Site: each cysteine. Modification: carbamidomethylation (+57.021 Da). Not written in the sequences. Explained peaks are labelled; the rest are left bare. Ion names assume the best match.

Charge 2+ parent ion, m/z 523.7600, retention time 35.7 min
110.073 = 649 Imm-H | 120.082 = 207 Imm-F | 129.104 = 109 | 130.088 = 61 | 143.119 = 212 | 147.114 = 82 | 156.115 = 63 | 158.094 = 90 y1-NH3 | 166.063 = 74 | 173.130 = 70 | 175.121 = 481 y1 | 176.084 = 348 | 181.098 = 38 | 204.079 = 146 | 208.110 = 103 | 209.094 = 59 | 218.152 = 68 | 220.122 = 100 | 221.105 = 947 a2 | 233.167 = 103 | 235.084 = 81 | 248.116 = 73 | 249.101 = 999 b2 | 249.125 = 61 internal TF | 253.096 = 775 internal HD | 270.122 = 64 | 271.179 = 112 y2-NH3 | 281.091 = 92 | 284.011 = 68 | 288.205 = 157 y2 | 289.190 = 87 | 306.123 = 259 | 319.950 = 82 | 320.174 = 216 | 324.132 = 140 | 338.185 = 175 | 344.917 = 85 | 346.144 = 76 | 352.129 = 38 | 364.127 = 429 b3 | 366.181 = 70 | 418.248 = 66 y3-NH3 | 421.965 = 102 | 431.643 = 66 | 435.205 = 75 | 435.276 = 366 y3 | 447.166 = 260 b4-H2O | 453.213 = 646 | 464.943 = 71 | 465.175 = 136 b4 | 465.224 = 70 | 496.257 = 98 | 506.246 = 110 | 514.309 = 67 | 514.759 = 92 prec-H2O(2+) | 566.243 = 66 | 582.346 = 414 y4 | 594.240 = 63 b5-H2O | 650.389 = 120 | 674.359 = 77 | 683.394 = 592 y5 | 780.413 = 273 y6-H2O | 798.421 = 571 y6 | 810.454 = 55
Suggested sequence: (-17.03)-QHDTFFLR
Probability: 99%
Modified residues: cyclisation to pyroglutamate on the N-terminus
Molecular formula: C49H67N13O13
Precursor error: +7.0 ppm
Bond coverage: 6 of 7
Taxon: Homo sapiens
Precursor neutral mass: 1045.505 Da
Order not shown by the fragments: Q1-H2

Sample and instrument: Organism(s): Homo sapiens. Precursors were fragmented using HCD.